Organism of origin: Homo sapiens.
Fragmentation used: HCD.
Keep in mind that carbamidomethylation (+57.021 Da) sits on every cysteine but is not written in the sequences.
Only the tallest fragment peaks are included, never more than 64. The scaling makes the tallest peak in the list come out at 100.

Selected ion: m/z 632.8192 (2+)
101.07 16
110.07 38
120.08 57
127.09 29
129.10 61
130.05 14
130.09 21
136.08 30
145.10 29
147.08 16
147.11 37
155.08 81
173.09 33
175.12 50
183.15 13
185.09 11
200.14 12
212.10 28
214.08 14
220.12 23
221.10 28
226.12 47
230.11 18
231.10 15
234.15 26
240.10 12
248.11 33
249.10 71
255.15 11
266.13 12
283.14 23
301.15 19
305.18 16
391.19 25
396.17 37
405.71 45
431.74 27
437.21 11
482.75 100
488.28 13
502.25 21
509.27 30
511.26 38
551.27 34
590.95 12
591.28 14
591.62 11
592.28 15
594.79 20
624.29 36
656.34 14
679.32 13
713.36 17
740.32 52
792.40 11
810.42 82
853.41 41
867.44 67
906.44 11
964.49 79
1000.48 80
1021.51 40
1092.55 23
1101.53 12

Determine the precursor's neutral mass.
Result 1263.624 Da; calc: (m/z − 1.00728) × 2.

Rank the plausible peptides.
ATAGPGPGFGFASK, 99%

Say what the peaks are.
120.08	imm. F
129.10	y1-H2O
130.09	y1-NH3
145.10	a2
147.11	y1
155.08	b2-H2O
173.09	b2
212.10	internal GPG
226.12	b3-H2O
230.11	internal TAG
234.15	y2
283.14	b4-H2O
301.15	b4
305.18	y3
405.71	y8²⁺
437.21	b6-H2O
482.75	y10²⁺
502.25	y11-H2O²⁺
509.27	y5
511.26	y11²⁺
591.28	b8-H2O
656.34	y6
713.36	y7
792.40	y8-H2O
810.42	y8
867.44	y9
964.49	y10
1021.51	y11
1092.55	y12

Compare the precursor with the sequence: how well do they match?
The error is -0.7 ppm relative to the theoretical m/z of 632.8197.

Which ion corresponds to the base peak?
mz=482.75; ion=y10²⁺; description=the last 10 residues (PGPGFGFASK), charge 2+